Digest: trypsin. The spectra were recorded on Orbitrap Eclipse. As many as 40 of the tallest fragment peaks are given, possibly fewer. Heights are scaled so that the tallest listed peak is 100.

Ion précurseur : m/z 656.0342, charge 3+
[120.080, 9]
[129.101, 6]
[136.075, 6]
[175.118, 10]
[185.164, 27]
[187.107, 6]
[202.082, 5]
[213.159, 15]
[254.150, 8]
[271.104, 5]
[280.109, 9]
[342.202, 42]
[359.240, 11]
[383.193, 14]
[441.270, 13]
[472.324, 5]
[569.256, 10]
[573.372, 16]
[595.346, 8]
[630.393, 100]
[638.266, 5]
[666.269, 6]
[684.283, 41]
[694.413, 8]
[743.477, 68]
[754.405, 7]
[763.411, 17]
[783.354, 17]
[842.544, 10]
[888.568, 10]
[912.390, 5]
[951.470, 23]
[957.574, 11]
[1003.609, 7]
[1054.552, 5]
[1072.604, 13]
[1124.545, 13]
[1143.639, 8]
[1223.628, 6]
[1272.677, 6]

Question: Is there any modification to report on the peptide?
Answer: None to report.

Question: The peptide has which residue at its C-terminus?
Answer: Arginine, R.

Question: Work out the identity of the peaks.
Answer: y1 175.118, a2 185.164, b2 213.159, VPG internal 254.150, b3 342.202, y3 359.240, EVPG internal 383.193, b4 441.270, y4 472.324, PGVEAD internal 569.256, y5 573.372, b6 595.346, y6 630.393, b7 694.413, y7 743.477, y15-H2O 2+ 754.405, y15 2+ 763.411, y8 842.544, y9 957.574, y10 1072.604, b11 1124.545, y11 1143.639, y12 1272.677

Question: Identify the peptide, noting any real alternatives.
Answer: VIEVPGVEADDVIGTLALR
P(correct): 0.99

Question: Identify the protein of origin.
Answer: 5'-3' exonuclease domain-containing protein (KIW84_073122, A0A9D4ZYI5, Pisum sativum), residues 236 to 254.